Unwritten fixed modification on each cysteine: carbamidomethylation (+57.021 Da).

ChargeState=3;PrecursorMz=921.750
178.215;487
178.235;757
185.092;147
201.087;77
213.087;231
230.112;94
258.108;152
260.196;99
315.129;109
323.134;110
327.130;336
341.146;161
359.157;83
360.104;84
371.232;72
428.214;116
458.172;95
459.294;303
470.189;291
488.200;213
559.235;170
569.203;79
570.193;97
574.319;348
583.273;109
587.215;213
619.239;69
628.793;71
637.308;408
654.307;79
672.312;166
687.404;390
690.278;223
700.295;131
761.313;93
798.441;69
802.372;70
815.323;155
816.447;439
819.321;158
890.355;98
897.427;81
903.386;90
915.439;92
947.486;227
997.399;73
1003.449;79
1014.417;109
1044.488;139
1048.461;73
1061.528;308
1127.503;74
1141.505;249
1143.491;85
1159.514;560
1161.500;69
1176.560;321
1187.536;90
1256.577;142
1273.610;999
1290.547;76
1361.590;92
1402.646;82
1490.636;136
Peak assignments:
m/z 260.196: y2
m/z 459.294: y4
m/z 574.319: y5
m/z 687.404: y6
m/z 816.447: y7
m/z 947.486: y8
m/z 1061.528: y9
m/z 1176.560: y10
m/z 1273.610: y11
m/z 637.308: y11(2+)
m/z 1402.646: y12
m/z 802.372: y21(3+)
m/z 359.157: b3
m/z 488.200: b4
m/z 672.312: b6
m/z 915.439: b8
m/z 1044.488: b9
m/z 1159.514: b10
m/z 1290.547: b11
m/z 1361.590: b12
m/z 1490.636: b13
m/z 371.232: y3-17
m/z 798.441: y7-18
m/z 1256.577: y11-17
m/z 628.793: y11-17(2+)
m/z 213.087: b2-18
m/z 341.146: b3-18
m/z 470.189: b4-18
m/z 583.273: b5-18
m/z 654.307: b6-18
m/z 897.427: b8-18
m/z 1141.505: b10-18
m/z 201.087: int. AE
m/z 230.112: int. TQ
m/z 258.108: int. QE
m/z 315.129: int. DAQ
m/z 327.130: int. PDN
m/z 360.104: int. DED
m/z 428.214: int. IDAQ
m/z 458.172: int. PDNM
m/z 587.215: int. PDNME
m/z 700.295: int. PDNMEI
Candidate peptides: {"ETQELAKDEDMAEPDNMEIDAQIK": 0.99}
PTMs: none; Elemental formula: C113H183N29O47S2; Calculated mass: 2762.2263 Da; Explained intensity: 72%; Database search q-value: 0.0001; Observed mass: 2762.228 Da; Order taken from the database: E1-Q3, L5-A6, K7-D8, A21-Q22, I23-K24

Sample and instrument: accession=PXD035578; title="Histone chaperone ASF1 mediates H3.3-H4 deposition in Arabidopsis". The sample was sourced from Arabidopsis thaliana. The study asks whether the Arabidopsis histone chaperone ASF1 works with the HIRA (H3.3) or CAF-1 (H3.1) deposition pathway. Immunoprecipitation-mass spectrometry of tagged ASF1A and ASF1B from inflorescences identified interacting proteins, alongside genetic, chromatin and transcriptomic analyses of asf1 mutants. Protease for the digest: trypsin. Fragmentation mode: HCD.